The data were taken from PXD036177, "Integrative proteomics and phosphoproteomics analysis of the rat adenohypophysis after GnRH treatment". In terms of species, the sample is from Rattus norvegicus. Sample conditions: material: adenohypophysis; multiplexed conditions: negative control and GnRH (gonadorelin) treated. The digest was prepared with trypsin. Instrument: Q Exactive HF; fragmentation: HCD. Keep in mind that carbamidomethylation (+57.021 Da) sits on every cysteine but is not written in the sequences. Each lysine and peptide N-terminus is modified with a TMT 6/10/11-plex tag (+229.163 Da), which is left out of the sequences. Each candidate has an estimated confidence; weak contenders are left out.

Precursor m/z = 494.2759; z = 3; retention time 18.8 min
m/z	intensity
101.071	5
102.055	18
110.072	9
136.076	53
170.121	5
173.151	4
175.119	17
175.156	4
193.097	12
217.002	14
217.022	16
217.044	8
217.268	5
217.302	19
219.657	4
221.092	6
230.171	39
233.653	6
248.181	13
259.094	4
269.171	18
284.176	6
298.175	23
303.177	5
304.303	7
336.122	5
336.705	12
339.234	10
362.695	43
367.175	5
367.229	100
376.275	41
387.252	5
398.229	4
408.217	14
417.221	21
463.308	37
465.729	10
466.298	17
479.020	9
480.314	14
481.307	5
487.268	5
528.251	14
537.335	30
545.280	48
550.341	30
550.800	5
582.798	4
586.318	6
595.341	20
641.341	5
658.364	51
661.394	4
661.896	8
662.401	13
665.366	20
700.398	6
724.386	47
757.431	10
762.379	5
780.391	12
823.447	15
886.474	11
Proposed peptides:
* HVEEVLQNQR: secure
Mods: only the fixed ones; Formula: C60[13C]4H106N19[15N]O20; Bond coverage: 9 of 9; Residues whose order the peaks leave open: none
Assigned peaks:
ion	m/z
immonium Q	101.071
immonium E	102.055
immonium H	110.072
y1	175.119
tag ion	230.171
b2++	233.653
int(EE)	259.094
b3++	298.175
y2	303.177
a1	339.234
b4++	362.695
b1	367.229
y3	417.221
b2	466.298
y4-NH3	528.251
y4	545.280
b3	595.341
y5-NH3	641.341
y5	658.364
b4	724.386
y6	757.431
b5	823.447
y7	886.474